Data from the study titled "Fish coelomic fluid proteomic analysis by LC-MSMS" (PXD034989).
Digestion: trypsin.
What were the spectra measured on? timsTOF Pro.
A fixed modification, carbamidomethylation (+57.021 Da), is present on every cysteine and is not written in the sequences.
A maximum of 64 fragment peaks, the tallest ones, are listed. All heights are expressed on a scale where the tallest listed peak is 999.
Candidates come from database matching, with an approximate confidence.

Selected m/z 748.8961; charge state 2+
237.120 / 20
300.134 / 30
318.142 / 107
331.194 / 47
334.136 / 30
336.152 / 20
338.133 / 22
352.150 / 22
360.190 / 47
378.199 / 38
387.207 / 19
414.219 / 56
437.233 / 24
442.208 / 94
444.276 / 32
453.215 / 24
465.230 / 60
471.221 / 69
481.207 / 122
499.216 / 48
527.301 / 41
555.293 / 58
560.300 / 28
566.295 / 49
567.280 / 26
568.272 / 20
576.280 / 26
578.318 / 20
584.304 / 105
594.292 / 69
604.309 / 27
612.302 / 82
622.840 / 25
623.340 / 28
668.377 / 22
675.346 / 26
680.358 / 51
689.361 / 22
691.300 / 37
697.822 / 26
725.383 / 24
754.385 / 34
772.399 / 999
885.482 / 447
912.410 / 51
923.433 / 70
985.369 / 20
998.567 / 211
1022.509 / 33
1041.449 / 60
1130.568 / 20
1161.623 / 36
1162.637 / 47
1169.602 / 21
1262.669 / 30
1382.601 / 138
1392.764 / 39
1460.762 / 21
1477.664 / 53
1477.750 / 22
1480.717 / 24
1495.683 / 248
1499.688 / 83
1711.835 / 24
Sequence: FSTYILPACLPSK
Confidence: 99%
Alternatives: nothing close
Formula: C70H109N15O19S
Calculated monoisotopic mass: 1495.7745 Da
Error: +2.1 ppm
Matched intensity: 64%
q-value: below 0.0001
Neutral mass: 1495.778 Da
Residues the ladder does not order: F1-S2, P11-K13
Matched peaks:
237.120 / 20 unknown
300.134 / 30 unknown
318.142 / 107 b3-H2O
331.194 / 47 y3
334.136 / 30 STY-H2O internal
336.152 / 20 b3
338.133 / 22 unknown
352.150 / 22 STY internal
360.190 / 47 TYI-H2O internal
378.199 / 38 TYI internal
387.207 / 19 unknown
414.219 / 56 unknown
437.233 / 24 unknown
442.208 / 94 LPAC internal
444.276 / 32 y4
453.215 / 24 unknown
465.230 / 60 STYI internal
471.221 / 69 a4
481.207 / 122 b4-H2O
499.216 / 48 b4
527.301 / 41 unknown
555.293 / 58 unknown
560.300 / 28 unknown
566.295 / 49 unknown
567.280 / 26 unknown
568.272 / 20 unknown
576.280 / 26 unknown
578.318 / 20 unknown
584.304 / 105 a5
594.292 / 69 b5-H2O
604.309 / 27 y5
612.302 / 82 b5
622.840 / 25 y11-H2O 2+
623.340 / 28 y11-H2O 2+ isotope
668.377 / 22 unknown
675.346 / 26 y6
680.358 / 51 unknown
689.361 / 22 unknown
691.300 / 37 unknown
697.822 / 26 unknown
725.383 / 24 b6
754.385 / 34 y7-H2O
772.399 / 999 y7
885.482 / 447 y8
912.410 / 51 unknown
923.433 / 70 unknown
985.369 / 20 unknown
998.567 / 211 y9
1022.509 / 33 unknown
1041.449 / 60 unknown
1130.568 / 20 unknown
1161.623 / 36 y10
1162.637 / 47 unknown
1169.602 / 21 unknown
1262.669 / 30 y11
1382.601 / 138 unknown
1392.764 / 39 unknown
1460.762 / 21 unknown
1477.664 / 53 unknown
1477.750 / 22 unknown
1480.717 / 24 unknown
1495.683 / 248 unknown
1499.688 / 83 unknown
1711.835 / 24 unknown